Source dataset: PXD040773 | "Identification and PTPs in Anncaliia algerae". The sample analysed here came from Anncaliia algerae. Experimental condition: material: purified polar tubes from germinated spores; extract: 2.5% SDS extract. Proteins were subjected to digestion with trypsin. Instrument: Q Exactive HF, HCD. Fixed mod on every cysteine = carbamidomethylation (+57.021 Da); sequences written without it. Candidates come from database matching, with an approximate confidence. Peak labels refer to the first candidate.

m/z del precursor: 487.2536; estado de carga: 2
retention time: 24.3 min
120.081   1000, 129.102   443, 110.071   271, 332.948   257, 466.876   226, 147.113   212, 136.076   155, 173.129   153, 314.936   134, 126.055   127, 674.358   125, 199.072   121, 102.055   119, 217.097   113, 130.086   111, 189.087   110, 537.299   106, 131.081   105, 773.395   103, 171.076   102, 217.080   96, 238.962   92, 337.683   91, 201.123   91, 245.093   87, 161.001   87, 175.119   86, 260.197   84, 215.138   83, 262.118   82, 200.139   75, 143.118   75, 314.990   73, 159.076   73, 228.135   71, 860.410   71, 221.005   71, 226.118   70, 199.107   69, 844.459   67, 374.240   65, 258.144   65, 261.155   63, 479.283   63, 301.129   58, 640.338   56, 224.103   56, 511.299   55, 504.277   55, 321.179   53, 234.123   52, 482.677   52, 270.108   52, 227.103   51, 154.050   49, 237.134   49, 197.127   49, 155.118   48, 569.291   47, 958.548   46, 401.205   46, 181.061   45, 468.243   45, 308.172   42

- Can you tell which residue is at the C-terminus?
  Lysine (K)

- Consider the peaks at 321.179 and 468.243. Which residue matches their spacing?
  A residue mass of 147.068, that of phenylalanine (F), matches the observed gap of 147.064.

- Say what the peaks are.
  147.113 y1, 321.179 y3, 468.243 y4, 569.291 y5, 860.410 y8, 201.123 b2, 258.144 b3, 129.102 y1-H2O, 130.086 y1-NH3, 173.129 a2, 120.081 imm(F)

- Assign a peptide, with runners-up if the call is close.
  LSGFTFSSK
Match probability: 99%